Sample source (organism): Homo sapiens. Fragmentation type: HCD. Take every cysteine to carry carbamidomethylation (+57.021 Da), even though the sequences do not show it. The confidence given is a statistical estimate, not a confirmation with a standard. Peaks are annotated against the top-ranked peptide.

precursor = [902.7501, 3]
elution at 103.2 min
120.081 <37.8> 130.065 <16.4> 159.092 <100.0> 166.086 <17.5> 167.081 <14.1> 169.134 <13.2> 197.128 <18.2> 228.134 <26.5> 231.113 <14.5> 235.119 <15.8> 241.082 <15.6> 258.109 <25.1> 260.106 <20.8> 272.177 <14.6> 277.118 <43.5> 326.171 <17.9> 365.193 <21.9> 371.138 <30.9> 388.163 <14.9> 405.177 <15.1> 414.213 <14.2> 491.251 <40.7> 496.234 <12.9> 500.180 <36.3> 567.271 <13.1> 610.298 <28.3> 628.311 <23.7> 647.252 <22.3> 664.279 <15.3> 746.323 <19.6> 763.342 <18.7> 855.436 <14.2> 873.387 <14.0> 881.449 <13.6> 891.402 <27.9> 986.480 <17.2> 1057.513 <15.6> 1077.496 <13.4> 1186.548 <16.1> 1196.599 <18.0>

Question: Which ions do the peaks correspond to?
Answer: {"120.081": "imm(F)", "159.092": "imm(W)", "166.086": "y1+", "169.134": "internal PV-CO", "197.128": "internal PV", "228.134": "internal VQ", "235.119": "internal HP", "258.109": "internal QE", "260.106": "b2+", "277.118": "y2-H2O+", "326.171": "internal PVE", "365.193": "internal NLH", "371.138": "b3-NH3+", "388.163": "b3+", "405.177": "internal QEF", "414.213": "internal VQW", "491.251": "y4+", "496.234": "internal MNLH", "500.180": "b4-NH3+", "610.298": "y5-H2O+", "628.311": "y5+", "647.252": "b5-NH3+", "664.279": "b5+", "746.323": "b6-NH3+", "763.342": "b6+", "855.436": "y7+", "873.387": "b7-H2O+", "891.402": "b7+", "986.480": "y8+", "1057.513": "y9+", "1077.496": "b8+", "1186.548": "y10+"}

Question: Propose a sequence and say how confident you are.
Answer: QMQEFVQWLNSEEAMNLHPVEF (confidence 99%)

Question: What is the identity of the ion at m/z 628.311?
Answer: Identity of m/z 628.311: y5+ - the last 5 residues (HPVEF), charge 1+.

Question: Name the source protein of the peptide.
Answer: Protein adenylyltransferase FICD (FICD, Q9BVA6), residues 330 to 351.

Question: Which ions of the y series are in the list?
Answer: y1, y4, y5, y7, y8, y9 and y10.

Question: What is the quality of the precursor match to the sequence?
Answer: The calculated m/z equals 902.7491; accordingly, the error equals +1.1 ppm.